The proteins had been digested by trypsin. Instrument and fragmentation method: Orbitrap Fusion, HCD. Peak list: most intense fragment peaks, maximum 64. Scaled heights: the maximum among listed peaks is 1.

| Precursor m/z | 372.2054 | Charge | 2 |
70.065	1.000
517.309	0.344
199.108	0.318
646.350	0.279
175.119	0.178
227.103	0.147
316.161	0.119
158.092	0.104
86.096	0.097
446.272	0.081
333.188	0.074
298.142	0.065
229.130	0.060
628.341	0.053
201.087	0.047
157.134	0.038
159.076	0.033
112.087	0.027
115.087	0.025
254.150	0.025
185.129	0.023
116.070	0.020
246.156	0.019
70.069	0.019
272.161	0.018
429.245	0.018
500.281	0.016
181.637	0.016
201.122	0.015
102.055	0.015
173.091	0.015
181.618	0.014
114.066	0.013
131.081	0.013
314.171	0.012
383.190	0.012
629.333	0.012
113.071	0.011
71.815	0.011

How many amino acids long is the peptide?
7 residues in total.

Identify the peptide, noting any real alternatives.
PEAISAR, secure, 99%

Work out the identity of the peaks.
P immonium at 70.065, y5 at 517.309, a2 at 199.108, y6 at 646.350, y1 at 175.119, b2 at 227.103, y3-NH3 at 316.161, y1-NH3 at 158.092, L/I immonium at 86.096, y4 at 446.272, y3 at 333.188, b3 at 298.142, y2-NH3 at 229.130, y6-H2O at 628.341, int. EA at 201.087, int. AI-CO at 157.134, int. SA at 159.076, R-NH3 immonium at 112.087, int. AIS-H2O at 254.150, int. AI at 185.129, y2 at 246.156, int. AIS at 272.161, y4-NH3 at 429.245, y5-NH3 at 500.281, int. IS at 201.122, E immonium at 102.055, int. EA-CO at 173.091, int. SA-CO at 131.081, int. EAI at 314.171

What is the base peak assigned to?
The peak at m/z 70.065 is assigned to P immonium, which represents the immonium ion of proline.

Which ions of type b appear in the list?
b2 and b3.

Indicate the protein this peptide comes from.
Protoporphyrinogen oxidase 1, chloroplastic (PPOX1, P55826), residues 287 to 293; it is shared, with other genes numbering 1.

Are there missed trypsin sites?
None present.